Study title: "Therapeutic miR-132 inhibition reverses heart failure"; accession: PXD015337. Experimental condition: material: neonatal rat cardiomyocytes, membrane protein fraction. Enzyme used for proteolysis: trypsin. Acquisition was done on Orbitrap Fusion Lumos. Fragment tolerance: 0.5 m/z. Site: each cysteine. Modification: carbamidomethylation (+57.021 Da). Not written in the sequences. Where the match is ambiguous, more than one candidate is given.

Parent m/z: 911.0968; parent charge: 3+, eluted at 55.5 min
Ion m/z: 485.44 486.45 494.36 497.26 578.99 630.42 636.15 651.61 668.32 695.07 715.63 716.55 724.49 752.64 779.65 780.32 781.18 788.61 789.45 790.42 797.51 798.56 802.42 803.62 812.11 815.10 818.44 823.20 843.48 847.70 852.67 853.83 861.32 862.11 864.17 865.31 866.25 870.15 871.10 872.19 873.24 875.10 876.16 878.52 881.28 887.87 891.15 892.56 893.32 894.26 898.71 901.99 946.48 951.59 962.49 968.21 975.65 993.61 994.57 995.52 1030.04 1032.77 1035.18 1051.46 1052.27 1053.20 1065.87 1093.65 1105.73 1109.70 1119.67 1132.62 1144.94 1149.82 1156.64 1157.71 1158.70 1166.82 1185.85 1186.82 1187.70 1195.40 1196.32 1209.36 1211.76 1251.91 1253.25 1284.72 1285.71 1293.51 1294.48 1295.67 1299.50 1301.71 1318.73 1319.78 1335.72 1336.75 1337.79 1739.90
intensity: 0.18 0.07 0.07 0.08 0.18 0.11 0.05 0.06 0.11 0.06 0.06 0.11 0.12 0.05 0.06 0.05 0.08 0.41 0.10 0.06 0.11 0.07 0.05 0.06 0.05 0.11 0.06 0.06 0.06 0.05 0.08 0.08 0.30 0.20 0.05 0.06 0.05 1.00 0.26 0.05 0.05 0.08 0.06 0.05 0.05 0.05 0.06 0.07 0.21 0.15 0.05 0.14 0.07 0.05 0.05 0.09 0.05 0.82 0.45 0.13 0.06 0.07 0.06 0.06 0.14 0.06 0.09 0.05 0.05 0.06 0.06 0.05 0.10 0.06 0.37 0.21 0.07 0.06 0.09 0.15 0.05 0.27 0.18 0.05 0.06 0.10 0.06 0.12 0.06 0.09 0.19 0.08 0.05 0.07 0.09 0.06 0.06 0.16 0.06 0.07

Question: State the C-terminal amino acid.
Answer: That is lysine (K).

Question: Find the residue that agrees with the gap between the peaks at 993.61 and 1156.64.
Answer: The gap is 163.03, which matches tyrosine (Y), residue mass 163.06.

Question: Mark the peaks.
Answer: y4 at 494.36, y6 at 668.32, y7 at 797.51, y9 at 993.61, y9²⁺ at 497.26, y10 at 1156.64, y10²⁺ at 578.99, y11 at 1284.72, y12²⁺ at 716.55, y20²⁺ at 1144.94, y21²⁺ at 1195.40, y22²⁺ at 1251.91, b6 at 630.42, b13²⁺ at 724.49, b14²⁺ at 788.61, b15²⁺ at 870.15, b17²⁺ at 968.21, b18²⁺ at 1032.77, b20²⁺ at 1119.67, b22²⁺ at 1211.76, b23²⁺ at 1293.51, y8-H2O at 878.52, y9-H2O at 975.65, b15-H2O²⁺ or b15-NH3²⁺ at 861.32, y7 M+1 at 798.56, y9 M+1 at 994.57, y10 M+1 at 1157.71, y11 M+1 at 1285.71

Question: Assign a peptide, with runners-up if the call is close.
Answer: NDITGEPKDSENFQYPVESSLAYK
Est. probability: 99%